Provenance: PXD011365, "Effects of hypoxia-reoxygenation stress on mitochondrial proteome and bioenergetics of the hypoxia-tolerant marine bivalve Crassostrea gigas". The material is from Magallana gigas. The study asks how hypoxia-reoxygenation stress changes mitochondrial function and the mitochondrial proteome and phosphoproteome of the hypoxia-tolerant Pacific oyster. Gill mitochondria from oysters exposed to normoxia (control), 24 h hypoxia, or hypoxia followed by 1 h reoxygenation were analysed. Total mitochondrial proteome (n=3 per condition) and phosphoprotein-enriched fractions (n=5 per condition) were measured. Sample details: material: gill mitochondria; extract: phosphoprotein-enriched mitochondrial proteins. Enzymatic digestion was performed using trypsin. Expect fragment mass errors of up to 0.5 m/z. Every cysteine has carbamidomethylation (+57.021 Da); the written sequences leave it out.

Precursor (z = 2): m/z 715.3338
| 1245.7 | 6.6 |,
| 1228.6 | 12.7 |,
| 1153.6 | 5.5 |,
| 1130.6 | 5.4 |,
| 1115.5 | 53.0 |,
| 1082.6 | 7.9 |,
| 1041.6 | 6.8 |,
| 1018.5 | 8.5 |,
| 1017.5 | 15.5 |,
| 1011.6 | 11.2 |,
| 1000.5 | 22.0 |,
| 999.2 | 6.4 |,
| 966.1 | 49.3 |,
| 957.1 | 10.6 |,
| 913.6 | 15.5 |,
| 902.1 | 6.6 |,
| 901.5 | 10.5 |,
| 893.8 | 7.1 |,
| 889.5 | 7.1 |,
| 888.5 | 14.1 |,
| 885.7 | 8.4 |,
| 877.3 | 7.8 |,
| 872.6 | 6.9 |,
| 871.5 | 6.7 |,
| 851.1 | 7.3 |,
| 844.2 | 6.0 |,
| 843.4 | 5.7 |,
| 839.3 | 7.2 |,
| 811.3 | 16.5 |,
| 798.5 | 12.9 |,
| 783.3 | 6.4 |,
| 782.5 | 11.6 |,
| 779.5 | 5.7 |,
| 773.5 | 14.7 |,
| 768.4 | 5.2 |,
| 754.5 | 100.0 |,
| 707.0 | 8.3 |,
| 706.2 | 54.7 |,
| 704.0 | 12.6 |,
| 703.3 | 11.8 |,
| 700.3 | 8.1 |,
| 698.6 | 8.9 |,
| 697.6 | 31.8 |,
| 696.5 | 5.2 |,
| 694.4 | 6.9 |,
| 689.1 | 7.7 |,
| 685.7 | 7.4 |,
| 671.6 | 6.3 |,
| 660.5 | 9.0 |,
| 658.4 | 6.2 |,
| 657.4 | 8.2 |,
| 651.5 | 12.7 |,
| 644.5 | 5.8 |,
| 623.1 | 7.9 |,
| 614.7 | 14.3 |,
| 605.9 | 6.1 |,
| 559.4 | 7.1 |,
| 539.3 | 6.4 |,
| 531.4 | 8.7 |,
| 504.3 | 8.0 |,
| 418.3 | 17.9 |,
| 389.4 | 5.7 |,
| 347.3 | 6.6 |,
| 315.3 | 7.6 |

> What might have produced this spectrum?
NSIDSDFFDTLR [very high, 99%]

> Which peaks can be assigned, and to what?
315.3 = b3, 389.4 = y3, 504.3 = y4, 651.5 = y5, 706.2 = prec-H2O 2+, 779.5 = b7, 798.5 = y6, 913.6 = y7, 1000.5 = y8, 1041.6 = b9, 1115.5 = y9, 1228.6 = y10